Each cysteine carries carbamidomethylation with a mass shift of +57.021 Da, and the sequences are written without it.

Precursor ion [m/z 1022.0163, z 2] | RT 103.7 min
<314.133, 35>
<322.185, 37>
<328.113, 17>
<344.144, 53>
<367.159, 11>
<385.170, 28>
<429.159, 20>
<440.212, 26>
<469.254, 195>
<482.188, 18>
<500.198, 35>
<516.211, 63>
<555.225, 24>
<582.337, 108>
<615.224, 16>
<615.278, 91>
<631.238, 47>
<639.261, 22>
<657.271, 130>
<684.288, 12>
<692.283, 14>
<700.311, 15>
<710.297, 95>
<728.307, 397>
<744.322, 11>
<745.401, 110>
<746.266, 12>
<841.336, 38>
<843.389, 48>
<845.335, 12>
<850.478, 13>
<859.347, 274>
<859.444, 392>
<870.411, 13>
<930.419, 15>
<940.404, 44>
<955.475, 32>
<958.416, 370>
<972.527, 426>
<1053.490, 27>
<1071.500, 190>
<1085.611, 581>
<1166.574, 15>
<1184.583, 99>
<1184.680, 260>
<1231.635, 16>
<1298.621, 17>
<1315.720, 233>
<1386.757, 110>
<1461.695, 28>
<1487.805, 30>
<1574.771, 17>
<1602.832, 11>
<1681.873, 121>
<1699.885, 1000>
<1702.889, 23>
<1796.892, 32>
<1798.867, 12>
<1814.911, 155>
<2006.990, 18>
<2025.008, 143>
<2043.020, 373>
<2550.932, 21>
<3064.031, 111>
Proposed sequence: DLDPDTAMVLINYIFFR
Probability: 99%
Close rivals: none
Mods: none | Calculated monoisotopic mass: 2042.0183 Da | Error: -0.1 ppm | Share of listed intensity explained: 90% | Bond coverage: 14 of 16
What each peak is: internal PDT = 314.133; y2 = 322.185; internal DPD = 328.113; b3 = 344.144; internal PDTA = 385.170; internal DPDT = 429.159; y3 = 469.254; internal PDTAM = 516.211; y4 = 582.337; internal PDTAMV = 615.278; b6-H2O = 639.261; b6 = 657.271; a7 = 700.311; b7-H2O = 710.297; b7 = 728.307; y5 = 745.401; b8-H2O = 841.336; b8 = 859.347; y6 = 859.444; a9 = 930.419; b9-H2O = 940.404; b9 = 958.416; y7 = 972.527; b10-H2O = 1053.490; b10 = 1071.500; y8 = 1085.611; b11-H2O = 1166.574; b11 = 1184.583; y9 = 1184.680; b12 = 1298.621; y10 = 1315.720; y11 = 1386.757; b13 = 1461.695; y12 = 1487.805; b14 = 1574.771; y13 = 1602.832; y14-H2O = 1681.873; y14 = 1699.885; y15-H2O = 1796.892; y15 = 1814.911; prec = 2043.020

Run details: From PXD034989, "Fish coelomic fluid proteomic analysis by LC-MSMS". The protein sample was treated with trypsin for digestion. Data were collected on timsTOF Pro.